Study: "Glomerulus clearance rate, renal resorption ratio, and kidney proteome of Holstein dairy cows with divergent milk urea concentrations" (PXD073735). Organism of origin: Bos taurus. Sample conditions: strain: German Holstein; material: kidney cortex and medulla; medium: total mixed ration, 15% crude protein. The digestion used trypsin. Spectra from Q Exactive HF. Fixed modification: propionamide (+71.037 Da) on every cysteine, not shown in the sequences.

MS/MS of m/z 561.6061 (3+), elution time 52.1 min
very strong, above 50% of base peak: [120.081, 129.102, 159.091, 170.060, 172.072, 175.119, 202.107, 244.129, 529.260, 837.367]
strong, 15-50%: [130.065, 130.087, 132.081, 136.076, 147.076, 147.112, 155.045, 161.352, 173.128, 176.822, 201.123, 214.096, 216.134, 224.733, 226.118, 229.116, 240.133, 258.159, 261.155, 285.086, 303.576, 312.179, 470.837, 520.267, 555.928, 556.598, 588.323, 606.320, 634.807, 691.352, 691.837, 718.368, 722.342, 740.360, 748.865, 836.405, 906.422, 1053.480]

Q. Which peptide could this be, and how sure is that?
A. WDLSKFEEQTASNK, 0.99

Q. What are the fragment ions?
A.
120.081: immonium F
129.102: y1-H2O
130.087: y1-NH3
147.112: y1
159.091: immonium W
244.129: y2-NH3
261.155: y2
520.267: y5
555.928: p-NH3+++
634.807: y11++
691.352: y12++
740.360: y13-NH3++
748.865: y13++
906.422: b7
1053.480: y9

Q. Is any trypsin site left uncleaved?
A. 1 missed: after K5.

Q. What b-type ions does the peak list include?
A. b7.

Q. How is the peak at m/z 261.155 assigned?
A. The peak at m/z 261.155 comes from y2, that is, the last 2 residues (NK), charge 1+.